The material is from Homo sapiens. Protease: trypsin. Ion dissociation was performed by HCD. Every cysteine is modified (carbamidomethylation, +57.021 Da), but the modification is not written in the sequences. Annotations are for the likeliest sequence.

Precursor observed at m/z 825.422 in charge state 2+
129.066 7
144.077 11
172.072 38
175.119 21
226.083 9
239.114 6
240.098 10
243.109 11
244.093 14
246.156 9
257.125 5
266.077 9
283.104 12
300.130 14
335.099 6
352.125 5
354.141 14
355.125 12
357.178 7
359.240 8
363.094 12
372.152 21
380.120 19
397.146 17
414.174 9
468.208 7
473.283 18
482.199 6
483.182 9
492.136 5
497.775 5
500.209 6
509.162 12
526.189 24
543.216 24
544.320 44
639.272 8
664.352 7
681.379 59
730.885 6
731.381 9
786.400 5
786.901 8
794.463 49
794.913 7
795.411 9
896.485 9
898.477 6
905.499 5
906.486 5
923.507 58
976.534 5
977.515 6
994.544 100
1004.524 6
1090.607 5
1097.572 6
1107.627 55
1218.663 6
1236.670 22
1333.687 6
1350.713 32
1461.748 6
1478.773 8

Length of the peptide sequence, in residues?
A total of 14 residues.

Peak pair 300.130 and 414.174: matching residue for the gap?
Delta = 114.044; match: asparagine (N) (residue mass 114.043).

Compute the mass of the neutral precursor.
1648.829 Da, where the mass equals 2 times (m/z − 1.00728).

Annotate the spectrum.
175.119 is y1 +R, 246.156 is y2 +A, 359.240 is y3 +L, 473.283 is y4 +N, 544.320 is y5 +A, 681.379 is y6 +H, 794.463 is y7 +L, 923.507 is y8 +E, 994.544 is y9 +A, 497.775 is y9^2, 1107.627 is y10 +L, 1236.670 is y11 +E, 1350.713 is y12 +N, 1478.773 is y13 +Q, 172.072 is b1 +(+43.01)-Q, 300.130 is b2 +Q, 414.174 is b3 +N, 543.216 is b4 +E, 664.352 is y6-NH3, 905.499 is y8-H2O, 906.486 is y8-NH3, 976.534 is y9-H2O, 977.515 is y9-NH3, 1090.607 is y10-NH3, 1218.663 is y11-H2O, 1333.687 is y12-NH3, 1461.748 is y13-NH3, 730.885 is y13-H2O^2, 731.381 is y13-NH3^2, 283.104 is b2-NH3, 397.146 is b3-NH3, 526.189 is b4-NH3, 639.272 is b5-NH3, 144.077 is a1, 226.083 is internal-NE-H2O, 243.109 is internal-QN, 244.093 is internal-NE, 354.141 is internal-QNE-H2O, 357.178 is internal-NEL, 372.152 is internal-QNE

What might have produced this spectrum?
#1 (+43.01)-QQNELAELHANLAR, confident, 99%

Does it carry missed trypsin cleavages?
The peptide contains none.

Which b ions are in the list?
b1, b2, b3 and b4.

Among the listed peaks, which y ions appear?
y1, y2, y3, y4, y5, y6, y7, y8, y9, y10, y11, y12 and y13.